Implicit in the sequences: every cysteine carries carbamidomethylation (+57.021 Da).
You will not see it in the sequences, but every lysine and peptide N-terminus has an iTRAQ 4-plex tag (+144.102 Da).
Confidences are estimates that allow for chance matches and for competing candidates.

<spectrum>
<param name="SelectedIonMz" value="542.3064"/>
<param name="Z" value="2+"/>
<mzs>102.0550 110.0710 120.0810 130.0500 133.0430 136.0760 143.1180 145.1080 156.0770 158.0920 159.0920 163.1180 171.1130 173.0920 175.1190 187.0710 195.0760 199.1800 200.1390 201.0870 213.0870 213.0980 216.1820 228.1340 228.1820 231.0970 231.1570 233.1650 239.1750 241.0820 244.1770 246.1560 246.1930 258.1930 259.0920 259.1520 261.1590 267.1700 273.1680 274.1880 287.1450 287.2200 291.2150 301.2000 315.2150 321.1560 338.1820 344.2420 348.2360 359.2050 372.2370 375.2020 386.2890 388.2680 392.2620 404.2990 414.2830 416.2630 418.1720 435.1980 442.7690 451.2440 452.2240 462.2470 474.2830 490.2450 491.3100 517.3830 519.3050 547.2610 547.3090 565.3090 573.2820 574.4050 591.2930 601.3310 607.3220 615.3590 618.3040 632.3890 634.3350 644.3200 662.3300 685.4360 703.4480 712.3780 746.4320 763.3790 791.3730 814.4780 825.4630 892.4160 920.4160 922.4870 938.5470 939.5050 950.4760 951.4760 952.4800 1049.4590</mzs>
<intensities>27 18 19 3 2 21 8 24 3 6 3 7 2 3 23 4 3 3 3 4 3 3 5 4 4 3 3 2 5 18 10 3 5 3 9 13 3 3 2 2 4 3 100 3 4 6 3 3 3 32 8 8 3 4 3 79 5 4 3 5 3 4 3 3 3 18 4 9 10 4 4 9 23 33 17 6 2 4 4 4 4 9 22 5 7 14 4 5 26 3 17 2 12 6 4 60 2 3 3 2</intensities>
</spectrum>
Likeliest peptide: NLFLNYR 99%
Molecular formula: C48[13C]3H78N13[15N]O12 | Error: -1.1 ppm | Matched intensity: 21% | Bonds covered: 6 of 6 | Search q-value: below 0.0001 | Protein match: Leucine-rich repeat-containing protein 28 (Lrrc28, Q3TX51) | Order taken from the database: none
Peak labels: 175.1190 -> y1, 338.1820 -> y2, 452.2240 -> y3, 565.3090 -> y4, 712.3780 -> y5, 825.4630 -> y6, 259.1520 -> b1, 372.2370 -> b2, 519.3050 -> b3, 632.3890 -> b4, 746.4320 -> b5, 158.0920 -> y1-NH3, 321.1560 -> y2-NH3, 435.1980 -> y3-NH3, 615.3590 -> b4-NH3, 231.1570 -> a1, 344.2420 -> a2, 491.3100 -> a3, 120.0810 -> imm. F, 136.0760 -> imm. Y, 145.1080 -> intact tag

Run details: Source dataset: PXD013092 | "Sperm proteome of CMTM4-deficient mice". The sample originates from Mus musculus. Conditions of this sample: material: sperm; itraq mix: Cmtm4 knockout and wild type. Enzyme used for proteolysis: trypsin. The measurements were made on Q Exactive.